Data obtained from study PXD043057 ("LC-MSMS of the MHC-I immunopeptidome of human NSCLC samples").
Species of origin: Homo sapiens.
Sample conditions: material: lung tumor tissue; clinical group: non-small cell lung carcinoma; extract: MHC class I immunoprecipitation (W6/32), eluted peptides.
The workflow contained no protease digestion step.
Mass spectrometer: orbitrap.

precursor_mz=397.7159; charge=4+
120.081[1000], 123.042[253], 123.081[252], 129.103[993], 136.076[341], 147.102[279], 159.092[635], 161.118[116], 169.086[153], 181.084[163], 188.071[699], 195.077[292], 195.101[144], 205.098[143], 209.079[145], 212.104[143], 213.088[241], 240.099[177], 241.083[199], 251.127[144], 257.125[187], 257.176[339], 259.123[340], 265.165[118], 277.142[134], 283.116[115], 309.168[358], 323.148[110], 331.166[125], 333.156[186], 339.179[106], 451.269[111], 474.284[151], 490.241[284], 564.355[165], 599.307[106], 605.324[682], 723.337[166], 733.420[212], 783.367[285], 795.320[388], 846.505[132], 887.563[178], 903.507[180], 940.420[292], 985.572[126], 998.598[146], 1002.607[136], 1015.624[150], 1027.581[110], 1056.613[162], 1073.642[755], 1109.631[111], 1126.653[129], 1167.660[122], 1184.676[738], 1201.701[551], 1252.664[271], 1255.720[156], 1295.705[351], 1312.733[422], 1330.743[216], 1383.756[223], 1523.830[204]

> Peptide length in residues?
12 residues in total.

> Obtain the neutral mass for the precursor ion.
From (m/z − 1.00728) × 4 we get 1586.834 Da.

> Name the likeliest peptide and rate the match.
QEEQARLKMRLW
Confidence in the match: very strong
Other possibilities: n/a

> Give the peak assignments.
159.092 = Imm-W, 205.098 = y1, 240.099 = b2-H2O, 241.083 = b2-NH3, 474.284 = y3, 605.324 = y4, 733.420 = y5, 846.505 = y6, 985.572 = y7-NH3, 1002.607 = y7, 1056.613 = y8-NH3, 1073.642 = y8, 1184.676 = y9-NH3, 1201.701 = y9, 1252.664 = b10-H2O, 1312.733 = y10-H2O, 1330.743 = y10, 1383.756 = b11

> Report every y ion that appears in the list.
y1, y3, y4, y5, y6, y7, y8, y9 and y10.

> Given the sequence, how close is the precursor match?
Calculated m/z 397.7161 implies an error of -0.4 ppm.

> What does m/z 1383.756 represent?
Peak at m/z 1383.756, assigned b11: the first 11 residues (QEEQARLKMRL), charge 1+.

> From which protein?
Interferon-induced 35 kDa protein (IFI35, P80217), residues 13 to 24.